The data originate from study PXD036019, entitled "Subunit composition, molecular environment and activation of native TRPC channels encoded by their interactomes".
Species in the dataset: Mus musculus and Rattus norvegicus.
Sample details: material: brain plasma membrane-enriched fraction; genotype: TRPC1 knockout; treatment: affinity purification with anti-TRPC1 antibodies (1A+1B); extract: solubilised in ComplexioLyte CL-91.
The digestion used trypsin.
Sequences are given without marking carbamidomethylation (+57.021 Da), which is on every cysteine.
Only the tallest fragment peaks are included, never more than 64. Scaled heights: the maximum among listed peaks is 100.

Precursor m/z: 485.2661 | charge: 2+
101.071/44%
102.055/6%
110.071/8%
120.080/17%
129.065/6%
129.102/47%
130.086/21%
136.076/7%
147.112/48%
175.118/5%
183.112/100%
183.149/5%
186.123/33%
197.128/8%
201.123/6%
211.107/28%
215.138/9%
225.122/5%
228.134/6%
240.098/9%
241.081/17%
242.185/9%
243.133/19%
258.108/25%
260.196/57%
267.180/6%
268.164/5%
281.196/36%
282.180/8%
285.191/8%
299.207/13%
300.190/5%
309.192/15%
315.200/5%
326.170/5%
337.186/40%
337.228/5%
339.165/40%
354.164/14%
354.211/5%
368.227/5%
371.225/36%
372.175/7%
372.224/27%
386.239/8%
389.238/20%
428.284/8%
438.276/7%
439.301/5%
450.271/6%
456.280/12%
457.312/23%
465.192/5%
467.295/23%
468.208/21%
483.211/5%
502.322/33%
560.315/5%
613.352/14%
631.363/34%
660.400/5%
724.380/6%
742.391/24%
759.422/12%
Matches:
1. (pyro)-QVQELELK (confidence 0.99)
Molecular formula: C43H72N10O15
Theoretical neutral mass: 968.5179 Da
Error: -0.2 ppm
Measured neutral mass: 968.518 Da
Residues whose order the peaks leave open: Q1-V2
Annotation: 147.112 y1 +K, 260.196 y2 +L, 389.238 y3 +E, 502.322 y4 +L, 631.363 y5 +E, 759.422 y6 +Q, 211.107 b2 +(pyro)-QV, 339.165 b3 +Q, 468.208 b4 +E, 129.102 y1-H2O, 130.086 y1-NH3, 242.185 y2-H2O, 371.225 y3-H2O, 613.352 y5-H2O, 742.391 y6-NH3, 183.112 a2, 215.138 int(EL-CO), 225.122 int(EL-H2O), 228.134 int(VQ), 240.098 int(QE-H2O), 243.133 int(EL), 258.108 int(QE), 354.164 int(ELE-H2O), 372.175 int(ELE), 101.071 immonium Q, 102.055 immonium E